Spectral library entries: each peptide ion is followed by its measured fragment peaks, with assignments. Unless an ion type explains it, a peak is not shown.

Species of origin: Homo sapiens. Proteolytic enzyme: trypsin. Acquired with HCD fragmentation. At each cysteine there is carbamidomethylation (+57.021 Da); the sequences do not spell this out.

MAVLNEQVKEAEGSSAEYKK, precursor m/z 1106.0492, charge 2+
129.1019	633	y1-H2O
147.1123	97	y1
175.0889	161	a2
203.0838	498	b2
275.2058	460	y2
292.1650	352	int. YK
302.1515	805	b3
415.2362	176	b4
438.2689	509	y3
512.2506	71	b5-NH3
529.2833	79	b5
567.3123	158	y4
638.3446	97	y5
641.2885	72	b6-NH3
658.3225	238	b6
725.3802	81	y6
769.3590	70	b7-NH3
786.3760	274	b7
812.4156	79	y7
814.3928	75	b16-NH3++
868.4220	189	b8-NH3
869.4305	610	y8
885.4416	274	b8
898.9329	190	y16++
955.4735	375	y17++
998.4733	303	y9
1005.0092	232	y18++
1040.5303	143	y19++
1069.5093	493	y10
1097.0483	438	precursor-H2O++
1097.5383	999	precursor-NH3++
1142.5826	251	b10
1180.5360	94	y11-H2O
1198.5582	491	y11
1213.6234	206	b11
1326.6503	772	y12
1342.6494	160	b12
1343.6625	162	b12 iso1
1425.7192	354	y13
1553.7937	75	y14
1682.8134	207	y15
1796.8490	201	y16
1797.8561	245	y16 iso1
1936.8676	63	b18
Confidence in the match: firm, 99%

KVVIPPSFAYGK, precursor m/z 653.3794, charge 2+
129.1018	438	y1-H2O
199.1436	35	int. VV
200.1747	58	a2
204.1334	40	y2
210.1590	62	b2-H2O
211.1434	47	b2-NH3
228.1693	49	b2
282.1440	10	int. PPS
299.2432	40	a3
309.2276	118	b3-H2O
312.2282	13	int. VVI
327.2374	67	b3
367.1968	47	y3
412.3265	143	a4
422.3118	80	b4-H2O
429.2117	29	int. PPSF
433.7237	58	y8++
438.2351	31	y4
440.3214	188	b4
500.2480	79	int. PPSFA
585.2985	21	y5
663.3110	97	int. PPSFAY
672.3329	40	y6
769.3815	87	y7
848.4277	70	y8-H2O
866.4366	999	y8
979.5214	111	y9
1078.5885	103	y10
1177.6641	24	y11
1178.6671	25	y11 iso1
Confidence in the match: firm, 99%